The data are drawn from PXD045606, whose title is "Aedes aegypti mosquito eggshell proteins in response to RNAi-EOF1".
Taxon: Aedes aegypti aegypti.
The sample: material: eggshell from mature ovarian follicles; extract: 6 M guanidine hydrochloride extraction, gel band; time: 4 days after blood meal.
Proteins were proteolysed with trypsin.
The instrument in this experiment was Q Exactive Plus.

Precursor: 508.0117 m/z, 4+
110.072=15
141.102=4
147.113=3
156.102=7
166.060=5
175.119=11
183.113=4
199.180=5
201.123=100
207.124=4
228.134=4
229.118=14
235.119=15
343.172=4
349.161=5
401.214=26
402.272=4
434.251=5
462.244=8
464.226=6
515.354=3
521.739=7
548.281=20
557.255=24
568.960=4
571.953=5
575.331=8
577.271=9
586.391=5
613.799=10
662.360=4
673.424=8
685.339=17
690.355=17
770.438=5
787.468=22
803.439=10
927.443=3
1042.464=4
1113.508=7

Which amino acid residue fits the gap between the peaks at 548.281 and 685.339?
For a gap of 137.058, the match is histidine (H), with residue mass 137.059.

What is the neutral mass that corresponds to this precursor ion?
By the relation M = (m/z − 1.00728) × 4, M is 2028.018 Da.

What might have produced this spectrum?
DIPHGGILIADNQHFPER
Match confidence: 99%

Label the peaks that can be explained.
175.119 (y1), 401.214 (y3), 548.281 (y4), 685.339 (y5), 343.172 (y5++), 927.443 (y7), 464.226 (y7++), 1042.464 (y8), 521.739 (y8++), 1113.508 (y9), 557.255 (y9++), 613.799 (y10++), 229.118 (b2), 577.271 (b6), 690.355 (b7), 803.439 (b8), 201.123 (a2), 662.360 (a7), 207.124 (int(PH-CO)), 228.134 (int(GGI)), 235.119 (int(PH)), 349.161 (int(PHGG)), 462.244 (int(PHGGI)), 575.331 (int(PHGGIL)), 110.072 (imm(H))

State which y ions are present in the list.
y1, y3, y4, y5, y7, y8, y9 and y10.

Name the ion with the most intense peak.
m/z 201.123 represents a2, namely the first 2 residues (DI), charge 1+, minus CO.

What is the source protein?
AAEL008829-PA (AaeL_AAEL008829, A0A1S4FKP5), residues 2025 to 2042.